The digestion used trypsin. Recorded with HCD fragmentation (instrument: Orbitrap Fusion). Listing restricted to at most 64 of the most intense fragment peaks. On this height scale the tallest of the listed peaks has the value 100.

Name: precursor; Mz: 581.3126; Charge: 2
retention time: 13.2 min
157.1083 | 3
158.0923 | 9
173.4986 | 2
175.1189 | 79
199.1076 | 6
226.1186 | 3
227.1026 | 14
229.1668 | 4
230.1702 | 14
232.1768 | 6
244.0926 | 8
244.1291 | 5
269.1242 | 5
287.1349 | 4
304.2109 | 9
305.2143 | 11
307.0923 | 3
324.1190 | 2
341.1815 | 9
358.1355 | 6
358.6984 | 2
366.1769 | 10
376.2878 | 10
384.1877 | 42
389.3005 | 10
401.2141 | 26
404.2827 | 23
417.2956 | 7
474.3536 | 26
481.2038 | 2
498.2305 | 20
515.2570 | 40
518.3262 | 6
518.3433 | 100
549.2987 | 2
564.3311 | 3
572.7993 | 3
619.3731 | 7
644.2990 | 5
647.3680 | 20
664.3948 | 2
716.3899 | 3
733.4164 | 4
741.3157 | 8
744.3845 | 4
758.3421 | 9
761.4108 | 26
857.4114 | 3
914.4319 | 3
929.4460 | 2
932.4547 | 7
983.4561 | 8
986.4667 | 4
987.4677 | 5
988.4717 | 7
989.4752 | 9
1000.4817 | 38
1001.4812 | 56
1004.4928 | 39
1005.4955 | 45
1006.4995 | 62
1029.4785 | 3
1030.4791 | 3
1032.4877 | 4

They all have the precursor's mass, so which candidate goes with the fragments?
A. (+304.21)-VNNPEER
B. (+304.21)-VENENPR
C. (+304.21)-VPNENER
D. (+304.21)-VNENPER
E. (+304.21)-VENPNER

Answer: D ((+304.21)-VNENPER). Ion matches (b and y): 5 for A, 5 for B, 3 for C, 9 for D and 5 for E.

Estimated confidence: 95%
Fragment matches: 157.11 y_1-H2O, 158.09 y_1-NH3, 175.12 y_1, 287.13 y_2-NH3, 305.21 whole tag, 358.14 internal NEN, 376.29 a_1, 384.19 y_3-NH3, 401.21 y_3, 404.28 b_1, 498.23 y_4-NH3, 515.26 y_4, 518.33 b_2, 572.80 parent-NH3^2, 619.37 a_3, 644.30 y_5, 647.37 b_3, 733.42 a_4, 741.32 y_6-NH3, 744.38 b_4-NH3, 758.34 y_6, 761.41 b_4